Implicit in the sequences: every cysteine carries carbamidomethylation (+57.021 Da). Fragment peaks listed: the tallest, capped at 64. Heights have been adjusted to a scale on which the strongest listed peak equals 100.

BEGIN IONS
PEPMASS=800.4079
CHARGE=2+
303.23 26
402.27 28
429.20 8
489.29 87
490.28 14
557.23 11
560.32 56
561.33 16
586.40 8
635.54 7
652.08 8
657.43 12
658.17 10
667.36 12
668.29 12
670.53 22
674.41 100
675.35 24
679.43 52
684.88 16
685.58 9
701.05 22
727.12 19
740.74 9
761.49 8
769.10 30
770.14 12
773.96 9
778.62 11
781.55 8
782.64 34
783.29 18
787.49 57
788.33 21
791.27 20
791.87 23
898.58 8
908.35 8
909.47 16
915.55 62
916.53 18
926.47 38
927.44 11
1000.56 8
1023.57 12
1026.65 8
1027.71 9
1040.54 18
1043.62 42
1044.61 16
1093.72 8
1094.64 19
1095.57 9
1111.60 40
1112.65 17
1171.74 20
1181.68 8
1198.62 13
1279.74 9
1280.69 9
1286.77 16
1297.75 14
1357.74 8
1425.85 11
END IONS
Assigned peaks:
* 303.23 = y2+
* 402.27 = y3+
* 489.29 = y4+
* 560.32 = y5+
* 674.41 = y6+
* 787.49 = y7+
* 915.55 = y8+
* 1043.62 = y9+
* 1171.74 = y10+
* 586.40 = y10++
* 1286.77 = y11+
* 1357.74 = y12+
* 679.43 = y12++
* 429.20 = b4+
* 557.23 = b5+
* 926.47 = b8+
* 1040.54 = b9+
* 1111.60 = b10+
* 1198.62 = b11+
* 1297.75 = b12+
* 1425.85 = b13+
* 1026.65 = y9-NH3+
* 667.36 = b6-H2O+
* 668.29 = b6-NH3+
* 908.35 = b8-H2O+
* 909.47 = b8-NH3+
* 1023.57 = b9-NH3+
* 1093.72 = b10-H2O+
* 1094.64 = b10-NH3+
* 1181.68 = b11-NH3+
* 1279.74 = b12-H2O+
* 657.43 = a6+ or y6-NH3+
* 490.28 = y4+ 13C
* 561.33 = y5+ 13C
* 675.35 = y6+ 13C
* 788.33 = y7+ 13C
* 916.53 = y8+ 13C
* 927.44 = b8+ 13C
* 1044.61 = y9+ 13C
* 1095.57 = b10-NH3+ 13C
* 1112.65 = b10+ 13C
Ranking:
1. LEADQQQLNASVQR, 99%
PTMs: none | Explained intensity: 75% | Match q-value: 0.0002 | Observed mass: 1598.801 Da

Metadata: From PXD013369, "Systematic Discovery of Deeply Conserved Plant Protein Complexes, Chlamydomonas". Taxon: Chlamydomonas reinhardtii. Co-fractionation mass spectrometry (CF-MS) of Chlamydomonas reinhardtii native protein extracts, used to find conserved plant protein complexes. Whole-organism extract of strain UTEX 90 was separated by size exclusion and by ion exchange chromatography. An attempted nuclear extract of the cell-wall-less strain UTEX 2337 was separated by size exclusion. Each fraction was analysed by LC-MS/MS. Experimental condition: run type: fraction series; strain: UTEX 2337 (cell wall-less); material: whole cells; extract: nuclear extract (CelLytic PN kit); method: size exclusion fractionation (BioSep-SEC-s4000), Orbitrap Fusion; fraction: 27. Enzyme used for proteolysis: trypsin. Fragment m/z values are accurate only to about 0.5.